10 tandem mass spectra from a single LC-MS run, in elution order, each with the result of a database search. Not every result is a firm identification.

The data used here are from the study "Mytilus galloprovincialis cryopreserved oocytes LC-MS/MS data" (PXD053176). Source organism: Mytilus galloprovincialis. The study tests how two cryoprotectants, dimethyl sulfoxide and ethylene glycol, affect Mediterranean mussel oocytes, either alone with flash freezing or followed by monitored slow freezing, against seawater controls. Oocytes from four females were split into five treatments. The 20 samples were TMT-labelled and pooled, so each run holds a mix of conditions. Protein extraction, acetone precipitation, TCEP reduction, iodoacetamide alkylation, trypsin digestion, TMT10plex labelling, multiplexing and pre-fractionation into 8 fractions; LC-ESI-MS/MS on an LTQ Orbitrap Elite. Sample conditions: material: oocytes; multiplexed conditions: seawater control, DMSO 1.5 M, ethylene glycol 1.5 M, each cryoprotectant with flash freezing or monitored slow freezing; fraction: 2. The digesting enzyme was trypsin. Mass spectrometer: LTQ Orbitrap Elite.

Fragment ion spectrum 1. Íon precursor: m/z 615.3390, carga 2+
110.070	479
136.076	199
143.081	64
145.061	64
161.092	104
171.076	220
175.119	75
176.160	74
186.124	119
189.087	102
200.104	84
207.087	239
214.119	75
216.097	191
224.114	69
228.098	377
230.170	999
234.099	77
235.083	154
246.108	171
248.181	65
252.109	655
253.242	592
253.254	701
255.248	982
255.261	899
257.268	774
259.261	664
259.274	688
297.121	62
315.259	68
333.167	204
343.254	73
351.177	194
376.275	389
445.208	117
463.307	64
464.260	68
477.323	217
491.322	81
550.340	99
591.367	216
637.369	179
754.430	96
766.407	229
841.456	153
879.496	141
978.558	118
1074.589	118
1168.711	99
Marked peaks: y1 376.275; y2 463.307; y3 550.340; y4 637.369; y5 766.407; y6 879.496; y7 978.558; b2 252.109; b3 351.177; b4 464.260; y8-H2O 1074.589; b2-H2O 234.099; b2-NH3 235.083; b3-H2O 333.167; a2 224.114; imm. H 110.070; tag ion 230.170
Best candidate: HNVLESSSK(tmt)
Match probability: 99%
Other candidates: none
Calculated monoisotopic mass: 1228.6615 Da; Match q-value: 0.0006; Organism: Mytilus galloprovincialis

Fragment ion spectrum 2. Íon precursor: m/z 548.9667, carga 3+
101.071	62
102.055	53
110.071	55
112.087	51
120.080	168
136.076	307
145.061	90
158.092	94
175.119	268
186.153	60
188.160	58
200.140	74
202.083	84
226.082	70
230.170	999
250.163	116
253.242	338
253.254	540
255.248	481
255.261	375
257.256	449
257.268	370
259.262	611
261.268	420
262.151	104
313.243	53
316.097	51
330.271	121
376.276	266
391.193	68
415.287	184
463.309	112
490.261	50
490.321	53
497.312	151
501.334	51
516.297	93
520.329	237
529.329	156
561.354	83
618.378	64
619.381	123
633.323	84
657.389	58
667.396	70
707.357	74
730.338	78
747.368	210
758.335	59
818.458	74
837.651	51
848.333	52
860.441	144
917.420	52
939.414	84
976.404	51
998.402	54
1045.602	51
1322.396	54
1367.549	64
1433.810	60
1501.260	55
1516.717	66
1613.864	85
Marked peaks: y1 175.119; y2 262.151; y3 391.193; y5 633.323; y6 747.368; y7 860.441; b2 415.287; b3 529.329; b4 657.389; y1-NH3 158.092; y6-NH3 730.338; a1 330.271; a3 501.334; imm. Q 101.071; imm. E 102.055; imm. R-NH3 112.087; tag ion 230.170
Best candidate: K(tmt)GNQQLNLEESR
Match probability: 95%
Other candidates: none
Calculated monoisotopic mass: 1643.8794 Da; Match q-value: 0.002; Organism: Mytilus galloprovincialis

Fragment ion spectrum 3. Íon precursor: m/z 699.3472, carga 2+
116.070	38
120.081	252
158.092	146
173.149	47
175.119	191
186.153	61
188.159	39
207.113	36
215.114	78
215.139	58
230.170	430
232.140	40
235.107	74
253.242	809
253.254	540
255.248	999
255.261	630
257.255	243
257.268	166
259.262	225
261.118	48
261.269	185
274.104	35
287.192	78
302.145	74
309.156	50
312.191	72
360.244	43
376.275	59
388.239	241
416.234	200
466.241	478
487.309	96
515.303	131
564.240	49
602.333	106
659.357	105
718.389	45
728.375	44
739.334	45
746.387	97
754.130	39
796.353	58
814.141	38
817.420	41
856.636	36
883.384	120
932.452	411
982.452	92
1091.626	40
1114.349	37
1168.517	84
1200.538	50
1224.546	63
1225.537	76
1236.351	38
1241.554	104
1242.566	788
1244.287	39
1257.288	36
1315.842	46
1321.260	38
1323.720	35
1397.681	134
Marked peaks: y1 175.119; y2 232.140; y4 466.241; y7 739.334; y8 796.353; y9 883.384; y10 982.452; b1 287.192; b2 416.234; b3 515.303; b4 602.333; b5 659.357; b6 746.387; b7 817.420; b8 932.452; y1-NH3 158.092; y2-NH3 215.114; y3-NH3 302.145; y5-NH3 564.240; b6-H2O 728.375; a2 388.239; a3 487.309; a6 718.389; p 1397.681; internal SAD 274.104; imm. F 120.081; tag ion 230.170
Best candidate: (tmt)-GEVSGSADFSGR
Match probability: 99%
Other candidates: none
Calculated monoisotopic mass: 1396.6786 Da; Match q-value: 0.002; Organism: Mytilus galloprovincialis; Termini: one end was not made by the enzyme

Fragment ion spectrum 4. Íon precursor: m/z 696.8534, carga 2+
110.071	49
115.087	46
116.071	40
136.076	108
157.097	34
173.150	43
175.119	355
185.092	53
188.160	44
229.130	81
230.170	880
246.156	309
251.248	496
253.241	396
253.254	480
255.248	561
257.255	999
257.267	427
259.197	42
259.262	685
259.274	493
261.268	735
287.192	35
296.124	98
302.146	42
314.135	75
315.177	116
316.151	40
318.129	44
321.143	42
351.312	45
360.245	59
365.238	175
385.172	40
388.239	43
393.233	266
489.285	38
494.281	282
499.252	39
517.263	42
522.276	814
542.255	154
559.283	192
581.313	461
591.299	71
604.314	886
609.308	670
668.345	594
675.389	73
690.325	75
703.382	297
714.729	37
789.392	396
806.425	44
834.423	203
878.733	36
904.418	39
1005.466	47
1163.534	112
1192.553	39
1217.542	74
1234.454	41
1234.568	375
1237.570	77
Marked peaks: none
Best candidate: not identified

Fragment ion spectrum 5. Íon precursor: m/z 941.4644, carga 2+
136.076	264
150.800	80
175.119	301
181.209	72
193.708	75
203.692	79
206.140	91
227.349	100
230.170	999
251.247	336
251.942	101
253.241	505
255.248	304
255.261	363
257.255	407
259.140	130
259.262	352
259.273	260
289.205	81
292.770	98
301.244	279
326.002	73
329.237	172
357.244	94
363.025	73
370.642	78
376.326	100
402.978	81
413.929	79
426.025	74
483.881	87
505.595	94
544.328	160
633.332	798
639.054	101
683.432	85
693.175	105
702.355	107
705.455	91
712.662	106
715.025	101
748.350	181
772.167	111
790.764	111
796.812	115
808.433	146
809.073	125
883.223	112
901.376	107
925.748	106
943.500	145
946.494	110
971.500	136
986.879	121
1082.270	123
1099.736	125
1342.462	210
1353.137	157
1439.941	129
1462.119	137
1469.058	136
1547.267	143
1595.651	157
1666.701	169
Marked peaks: y1 175.119; y6 633.332; y7 748.350; b1 329.237; b3 544.328; b5 808.433; b6 971.500; y2-NH3 259.140; a1 301.244; a6 943.500; imm. Y 136.076; tag ion 230.170
Best candidate: (tmt)-VTNTYYYN(deam)GQTATR
Match probability: 55%
Other candidates: something unlisted (confidence 45%)

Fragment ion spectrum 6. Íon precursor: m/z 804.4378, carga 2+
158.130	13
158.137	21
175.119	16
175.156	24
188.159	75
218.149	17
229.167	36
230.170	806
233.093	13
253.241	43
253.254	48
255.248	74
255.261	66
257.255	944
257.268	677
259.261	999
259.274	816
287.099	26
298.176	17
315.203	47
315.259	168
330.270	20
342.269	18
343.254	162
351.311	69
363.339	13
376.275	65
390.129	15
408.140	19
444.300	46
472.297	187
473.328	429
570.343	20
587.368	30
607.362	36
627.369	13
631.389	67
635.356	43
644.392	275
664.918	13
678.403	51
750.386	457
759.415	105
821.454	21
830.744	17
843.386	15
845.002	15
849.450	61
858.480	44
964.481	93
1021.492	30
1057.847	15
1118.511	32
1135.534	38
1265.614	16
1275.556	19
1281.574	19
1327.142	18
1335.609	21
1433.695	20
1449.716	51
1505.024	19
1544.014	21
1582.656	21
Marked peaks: y1 376.275; y2 473.328; y3 587.368; y4 644.392; y5 759.415; y6 858.480; y9 1265.614; b1 343.254; b2 472.297; b3 635.356; b4 750.386; b5 849.450; b6 964.481; b7 1021.492; b8 1135.534; y3-NH3 570.343; y4-NH3 627.369; b8-NH3 1118.511; a1 315.259; a2 444.300; a3 607.362; a5 821.454; internal N(deam)GN 287.099; internal EYD-H2O 390.129; internal EYD 408.140; tag ion 230.170
Best candidate: (tmt)-IEYDVN(deam)GNPK(tmt)
Match probability: 99%
Other candidates: none
Calculated monoisotopic mass: 1606.8608 Da; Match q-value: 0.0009; Organism: Mytilus galloprovincialis

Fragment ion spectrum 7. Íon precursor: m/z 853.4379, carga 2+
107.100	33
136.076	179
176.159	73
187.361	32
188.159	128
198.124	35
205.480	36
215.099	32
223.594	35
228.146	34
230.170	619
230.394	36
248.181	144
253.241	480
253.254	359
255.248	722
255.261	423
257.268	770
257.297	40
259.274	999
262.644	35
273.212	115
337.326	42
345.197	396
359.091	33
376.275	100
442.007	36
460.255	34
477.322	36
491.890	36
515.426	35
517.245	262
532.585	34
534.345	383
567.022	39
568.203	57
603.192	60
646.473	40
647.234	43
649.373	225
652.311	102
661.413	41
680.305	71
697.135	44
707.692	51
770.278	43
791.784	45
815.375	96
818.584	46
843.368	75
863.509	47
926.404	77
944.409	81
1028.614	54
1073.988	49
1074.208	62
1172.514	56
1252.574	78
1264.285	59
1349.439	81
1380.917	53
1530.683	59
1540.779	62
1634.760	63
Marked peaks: y1 376.275; y2 477.322; y3 534.345; y4 649.373; y6 863.509; b1 345.197; b3 517.245; b4 680.305; b5 843.368; b6 944.409; b8 1172.514; b6-H2O 926.404; a4 652.311; a5 815.375; imm. Y 136.076; tag ion 230.170
Best candidate: (tmt)-N(deam)GDYYTIN(deam)GTK(tmt)
Match probability: 99%
Other candidates: none
Calculated monoisotopic mass: 1704.8612 Da; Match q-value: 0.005; Organism: Mytilus galloprovincialis

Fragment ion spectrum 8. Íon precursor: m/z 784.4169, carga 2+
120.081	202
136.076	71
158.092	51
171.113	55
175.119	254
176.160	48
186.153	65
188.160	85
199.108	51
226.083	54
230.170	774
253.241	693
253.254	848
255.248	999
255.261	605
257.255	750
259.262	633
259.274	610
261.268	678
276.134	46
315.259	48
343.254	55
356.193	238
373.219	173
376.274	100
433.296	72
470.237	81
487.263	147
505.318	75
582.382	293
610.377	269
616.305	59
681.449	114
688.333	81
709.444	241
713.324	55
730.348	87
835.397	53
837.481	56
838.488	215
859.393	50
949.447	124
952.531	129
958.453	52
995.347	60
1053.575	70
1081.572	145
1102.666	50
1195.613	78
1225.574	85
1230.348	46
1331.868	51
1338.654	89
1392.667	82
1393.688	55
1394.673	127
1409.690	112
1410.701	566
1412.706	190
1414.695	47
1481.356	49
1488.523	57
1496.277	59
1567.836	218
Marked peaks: y1 175.119; y3 373.219; y4 487.263; y5 616.305; y6 730.348; y7 859.393; y8 958.453; y11 1225.574; b1 343.254; b4 610.377; b5 709.444; b6 838.488; b7 952.531; b8 1081.572; b9 1195.613; y1-NH3 158.092; y3-NH3 356.193; y4-NH3 470.237; y6-NH3 713.324; a1 315.259; a4 582.382; a5 681.449; a8 1053.575; p 1567.836; tag ion 230.170
Best candidate: (tmt)-LN(-nh3)GLVENENPTR
Match probability: 70%
Other candidates: something unlisted (confidence 30%)

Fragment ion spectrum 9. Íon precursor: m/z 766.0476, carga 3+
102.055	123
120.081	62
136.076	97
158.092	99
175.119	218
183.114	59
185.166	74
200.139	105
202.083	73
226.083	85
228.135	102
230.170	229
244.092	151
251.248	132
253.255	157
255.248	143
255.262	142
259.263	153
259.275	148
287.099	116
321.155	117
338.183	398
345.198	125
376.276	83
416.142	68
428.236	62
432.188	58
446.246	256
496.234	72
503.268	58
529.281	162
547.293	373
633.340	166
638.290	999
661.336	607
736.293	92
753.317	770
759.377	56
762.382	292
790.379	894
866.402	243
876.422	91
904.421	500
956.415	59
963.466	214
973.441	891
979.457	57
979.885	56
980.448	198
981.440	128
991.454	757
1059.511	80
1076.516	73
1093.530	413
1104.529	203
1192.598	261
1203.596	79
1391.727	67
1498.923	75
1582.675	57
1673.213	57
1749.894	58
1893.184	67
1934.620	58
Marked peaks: y1 175.119; y2 338.183; y5 638.290; y6 753.317; y7 866.402; y8 980.448; y9 1093.530; y10 1192.598; b1 345.198; b2 446.246; b3 547.293; b4 661.336; b5 790.379; b6 904.421; b7 991.454; b8 1104.529; b9 1203.596; y1-NH3 158.092; y2-NH3 321.155; y6-NH3 736.293; b2-H2O 428.236; b3-H2O 529.281; b7-H2O 973.441; a4 633.340; a5 762.382; a6 876.422; internal LN-CO 200.139; internal NS 202.083; internal NE-H2O 226.083; internal LN 228.135; internal NE 244.092; internal N(deam)GN 287.099; internal N(deam)GNE 416.142; imm. E 102.055; imm. Y 136.076; tag ion 230.170
Best candidate: (tmt)-DTTNENSLVLNIN(deam)GNEYR
Match probability: 99%
Other candidates: none
Calculated monoisotopic mass: 2295.1182 Da; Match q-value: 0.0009; Organism: Mytilus galloprovincialis

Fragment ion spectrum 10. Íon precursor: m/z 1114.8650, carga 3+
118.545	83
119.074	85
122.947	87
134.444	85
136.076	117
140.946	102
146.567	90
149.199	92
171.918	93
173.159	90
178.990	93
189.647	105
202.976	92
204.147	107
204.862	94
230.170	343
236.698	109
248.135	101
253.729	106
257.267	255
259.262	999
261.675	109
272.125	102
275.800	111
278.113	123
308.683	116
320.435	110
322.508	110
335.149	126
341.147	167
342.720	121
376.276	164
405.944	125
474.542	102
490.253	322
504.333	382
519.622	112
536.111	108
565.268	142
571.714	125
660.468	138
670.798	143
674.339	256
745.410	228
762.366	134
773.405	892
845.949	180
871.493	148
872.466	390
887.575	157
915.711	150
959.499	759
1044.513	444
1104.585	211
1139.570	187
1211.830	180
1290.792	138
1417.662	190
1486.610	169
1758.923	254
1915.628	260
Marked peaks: y1 376.276; y2 504.333; y6 959.499; b2 490.253; b4 674.339; b5 773.405; b6 872.466; b8 1044.513; a5 745.410; internal VGD 272.125; internal PNE 341.147; imm. Y 136.076; tag ion 230.170
Best candidate: (tmt)-MEPSVVGDC(cam)ETTYNIETDIPNEDQK(tmt)
Match probability: 90%
Other candidates: none
Calculated monoisotopic mass: 3341.5685 Da; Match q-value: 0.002; Termini: one end was not made by the enzyme